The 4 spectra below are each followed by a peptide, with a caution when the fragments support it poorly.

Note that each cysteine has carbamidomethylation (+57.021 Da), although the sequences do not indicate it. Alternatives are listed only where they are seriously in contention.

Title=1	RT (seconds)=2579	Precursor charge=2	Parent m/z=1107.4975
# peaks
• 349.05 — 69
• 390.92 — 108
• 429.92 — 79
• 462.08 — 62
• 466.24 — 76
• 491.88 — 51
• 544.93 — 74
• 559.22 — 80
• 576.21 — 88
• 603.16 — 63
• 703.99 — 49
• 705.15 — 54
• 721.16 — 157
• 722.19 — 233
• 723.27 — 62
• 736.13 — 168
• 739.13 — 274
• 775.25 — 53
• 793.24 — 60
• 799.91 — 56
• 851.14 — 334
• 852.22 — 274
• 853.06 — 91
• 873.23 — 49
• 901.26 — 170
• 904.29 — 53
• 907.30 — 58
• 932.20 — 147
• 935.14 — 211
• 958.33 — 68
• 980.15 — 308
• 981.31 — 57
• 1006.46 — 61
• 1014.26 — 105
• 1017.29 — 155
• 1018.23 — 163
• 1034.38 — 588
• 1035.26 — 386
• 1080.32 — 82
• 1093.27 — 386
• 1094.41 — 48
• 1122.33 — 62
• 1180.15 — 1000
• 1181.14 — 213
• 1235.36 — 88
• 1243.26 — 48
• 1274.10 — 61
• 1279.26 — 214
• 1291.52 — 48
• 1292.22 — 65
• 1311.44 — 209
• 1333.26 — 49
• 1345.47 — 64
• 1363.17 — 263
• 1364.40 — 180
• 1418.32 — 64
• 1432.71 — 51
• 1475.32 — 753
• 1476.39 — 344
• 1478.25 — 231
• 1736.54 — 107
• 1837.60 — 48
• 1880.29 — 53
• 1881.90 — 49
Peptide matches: {"SFVQNYPVVSIEDPFDQDD": "99%"}
Mods: none | Mass error: +0.2 ppm | Backbone bonds with an ion: 11 of 18 | Neutral mass: 2212.980 Da
Matched peaks:
* 462.08 = b4+
* 491.88 = y4+
* 576.21 = b5+
* 721.16 = b6-H2O+
* 722.19 = b6-NH3+
* 723.27 = b6-NH3+ M+1
* 736.13 = y6+
* 739.13 = b6+
* 851.14 = y7+
* 907.30 = a8+
* 935.14 = b8+
* 980.15 = y8+
* 981.31 = y8+ M+1
* 1017.29 = b9-NH3+
* 1034.38 = b9+
* 1035.26 = b9+ M+1
* 1093.27 = y9+
* 1094.41 = y9+ M+1
* 1180.15 = y10+
* 1181.14 = y10+ M+1
* 1279.26 = y11+
* 1345.47 = b12-H2O+
* 1475.32 = y13+
* 1476.39 = y13+ M+1
* 1837.60 = b16+

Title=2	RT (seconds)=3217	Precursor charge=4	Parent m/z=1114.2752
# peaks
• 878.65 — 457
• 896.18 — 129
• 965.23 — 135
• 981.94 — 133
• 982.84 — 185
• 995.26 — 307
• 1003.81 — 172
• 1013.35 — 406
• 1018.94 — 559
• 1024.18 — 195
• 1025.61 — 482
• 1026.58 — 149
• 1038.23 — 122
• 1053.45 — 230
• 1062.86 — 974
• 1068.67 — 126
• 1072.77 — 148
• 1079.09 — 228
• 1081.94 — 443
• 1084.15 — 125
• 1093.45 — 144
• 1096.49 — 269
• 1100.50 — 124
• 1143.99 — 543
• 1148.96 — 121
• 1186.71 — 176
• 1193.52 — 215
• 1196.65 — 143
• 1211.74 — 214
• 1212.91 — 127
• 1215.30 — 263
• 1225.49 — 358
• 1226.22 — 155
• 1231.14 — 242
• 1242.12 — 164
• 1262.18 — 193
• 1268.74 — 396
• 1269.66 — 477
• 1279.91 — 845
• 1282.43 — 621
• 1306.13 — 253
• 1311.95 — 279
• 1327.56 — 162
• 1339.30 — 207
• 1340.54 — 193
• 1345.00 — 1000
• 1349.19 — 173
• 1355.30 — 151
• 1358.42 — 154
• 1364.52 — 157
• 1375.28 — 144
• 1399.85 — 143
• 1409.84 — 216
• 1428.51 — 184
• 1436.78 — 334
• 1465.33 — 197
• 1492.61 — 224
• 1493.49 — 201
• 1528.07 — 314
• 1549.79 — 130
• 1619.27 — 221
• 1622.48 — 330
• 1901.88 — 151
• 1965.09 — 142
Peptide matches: {"ITIFEKENFIGRQWEICDDYPSLQAMGWFNNEVGSMK selected as M+1": "80%", "ITIFEKEN(+0.98)FIGRQWEICDDYPSLQAMGWFNNEVGSMK": "5%"}
Neutral mass: 4453.072 Da (M+1 peak)
Matched peaks, assuming the first:
* 878.65 = y8+
* 995.26 = b24+++
* 1018.94 = b25+++
* 1025.61 = y9+
* 1026.58 = y9+ M+1
* 1062.86 = b26+++
* 1081.94 = b27+++
* 1143.99 = b28+++
* 1211.74 = y10+
* 1212.91 = y10+ M+1
* 1225.49 = y21++
* 1268.74 = y11+
* 1279.91 = b20++
* 1311.95 = b32+++
* 1345.00 = b33+++
* 1399.85 = y12+
* 1428.51 = b23++
* 1436.78 = b36+++
* 1492.61 = b24++
* 1528.07 = b25++

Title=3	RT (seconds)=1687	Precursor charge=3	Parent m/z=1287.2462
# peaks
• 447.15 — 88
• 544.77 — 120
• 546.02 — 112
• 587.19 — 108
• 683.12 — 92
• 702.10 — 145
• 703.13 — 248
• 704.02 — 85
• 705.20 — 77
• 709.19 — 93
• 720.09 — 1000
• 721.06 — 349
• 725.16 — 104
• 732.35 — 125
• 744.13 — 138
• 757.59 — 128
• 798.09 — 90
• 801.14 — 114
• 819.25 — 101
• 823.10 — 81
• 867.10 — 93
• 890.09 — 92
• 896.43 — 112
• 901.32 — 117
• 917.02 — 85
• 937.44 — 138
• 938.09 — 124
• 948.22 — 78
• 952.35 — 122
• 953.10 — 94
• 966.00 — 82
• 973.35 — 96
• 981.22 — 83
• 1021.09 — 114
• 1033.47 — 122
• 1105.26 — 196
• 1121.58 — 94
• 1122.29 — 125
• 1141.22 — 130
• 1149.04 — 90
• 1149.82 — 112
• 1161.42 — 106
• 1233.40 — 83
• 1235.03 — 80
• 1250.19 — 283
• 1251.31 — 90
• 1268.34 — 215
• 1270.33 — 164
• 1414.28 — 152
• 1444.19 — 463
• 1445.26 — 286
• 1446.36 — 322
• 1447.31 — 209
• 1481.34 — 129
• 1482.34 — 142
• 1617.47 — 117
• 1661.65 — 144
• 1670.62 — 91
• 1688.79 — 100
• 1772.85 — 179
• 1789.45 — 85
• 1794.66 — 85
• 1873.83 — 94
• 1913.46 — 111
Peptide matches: {"MSLEFATGDSTQPNGGLSHTGTPKPPGVQMDQPCCR selected as M+1": "35%", "MSLEFATGDSTQPN(+0.98)GGLSHTGTPKPPGVQMDQPCCR": "10%"}
Neutral mass: 3858.717 Da (M+1 peak)
Matched peaks, assuming the first:
* 702.10 = y5-H2O+
* 703.13 = y5-NH3+
* 704.02 = y5-NH3+ M+1
* 720.09 = y5+
* 721.06 = y5+ M+1
* 819.25 = b8-H2O+
* 948.22 = y7-H2O+
* 952.35 = b9+
* 966.00 = b19++ or y7+
* 1033.47 = y18++
* 1122.29 = b11-H2O+ or b33+++
* 1233.40 = y10-NH3+
* 1250.19 = y10+
* 1251.31 = y10+ M+1
* 1268.34 = b12+
* 1444.19 = y12+
* 1445.26 = y12+ M+1

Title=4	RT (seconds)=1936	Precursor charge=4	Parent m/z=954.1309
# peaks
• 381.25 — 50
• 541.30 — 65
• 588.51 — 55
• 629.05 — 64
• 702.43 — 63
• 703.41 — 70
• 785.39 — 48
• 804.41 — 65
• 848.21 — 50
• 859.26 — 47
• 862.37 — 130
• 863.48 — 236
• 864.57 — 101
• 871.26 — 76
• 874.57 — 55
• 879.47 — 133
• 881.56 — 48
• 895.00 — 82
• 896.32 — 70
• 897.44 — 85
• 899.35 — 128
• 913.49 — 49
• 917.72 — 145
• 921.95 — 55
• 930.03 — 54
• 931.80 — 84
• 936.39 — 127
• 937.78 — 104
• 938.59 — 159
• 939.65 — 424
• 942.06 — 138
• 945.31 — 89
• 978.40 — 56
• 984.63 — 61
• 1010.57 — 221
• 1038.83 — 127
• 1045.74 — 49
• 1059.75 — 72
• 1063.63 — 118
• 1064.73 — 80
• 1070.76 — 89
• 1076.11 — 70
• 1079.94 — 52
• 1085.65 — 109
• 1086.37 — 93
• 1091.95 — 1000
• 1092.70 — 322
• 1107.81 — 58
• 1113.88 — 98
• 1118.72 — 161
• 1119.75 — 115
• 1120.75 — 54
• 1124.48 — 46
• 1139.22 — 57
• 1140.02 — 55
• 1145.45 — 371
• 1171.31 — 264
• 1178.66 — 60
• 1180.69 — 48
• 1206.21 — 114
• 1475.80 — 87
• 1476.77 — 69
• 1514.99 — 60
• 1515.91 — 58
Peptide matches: {"YGCCPM(+15.99)PN(+0.98)AICCSDHLHCCPQDTVCDLIQSK": "60%", "YGCCPM(+15.99)PNAICCSDHLHCCPQ(+0.98)DTVCDLIQSK": "10%"}
Neutral mass: 3812.494 Da
Matched peaks, assuming the first:
* 381.25 = b3+
* 541.30 = b4+
* 588.51 = y5+
* 702.43 = y12++
* 703.41 = y6+
* 785.39 = b6+
* 862.37 = y14++
* 863.48 = y7+
* 864.57 = y7+ M+1
* 879.47 = b21+++
* 917.72 = b22+++
* 921.95 = y15-H2O++
* 939.65 = y23+++
* 1010.57 = y25+++
* 1063.63 = y9+
* 1064.73 = y9+ M+1
* 1091.95 = y27+++
* 1113.88 = y18++ or b27+++
* 1145.45 = y28+++
* 1178.66 = y10+
* 1206.21 = b19++
* 1475.80 = b24++
* 1514.99 = y25++

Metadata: Species sampled: Mus musculus. Protease for the digest: trypsin. The instrument was LTQ Orbitrap Velos. Fragment m/z values are accurate only to about 0.5.